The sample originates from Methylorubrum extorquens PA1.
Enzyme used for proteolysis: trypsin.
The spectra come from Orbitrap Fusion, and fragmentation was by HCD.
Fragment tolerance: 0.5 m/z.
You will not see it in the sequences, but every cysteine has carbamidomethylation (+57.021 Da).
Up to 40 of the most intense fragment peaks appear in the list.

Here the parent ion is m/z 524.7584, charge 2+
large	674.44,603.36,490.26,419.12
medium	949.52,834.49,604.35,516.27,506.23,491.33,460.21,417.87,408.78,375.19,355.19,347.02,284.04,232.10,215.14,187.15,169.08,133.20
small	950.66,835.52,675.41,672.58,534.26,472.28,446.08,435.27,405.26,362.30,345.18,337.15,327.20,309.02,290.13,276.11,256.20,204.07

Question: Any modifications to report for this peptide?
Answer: No modifications to list.

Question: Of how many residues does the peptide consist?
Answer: 10 residues.

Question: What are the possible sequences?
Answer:
* VDCAIAGSQK (prob. 99%)

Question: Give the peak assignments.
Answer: y3 +SQK at 362.30, y4 +G at 419.12, y5 +A at 490.26, y6 +I at 603.36, y7 +A at 674.44, y8 +C at 834.49, y8^2 at 417.87, y9 +D at 949.52, b2 +VD at 215.14, b3 +C at 375.19, b4 +A at 446.08, y3-NH3 at 345.18, y5-H2O at 472.28, a2 at 187.15, y5 13C at 491.33, y6 13C at 604.35, y7 13C at 675.41, y8 13C at 835.52, y9 13C at 950.66

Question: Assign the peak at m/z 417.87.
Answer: m/z 417.87 is labelled y8^2, which refers to the last 8 residues (CAIAGSQK), charge 2+.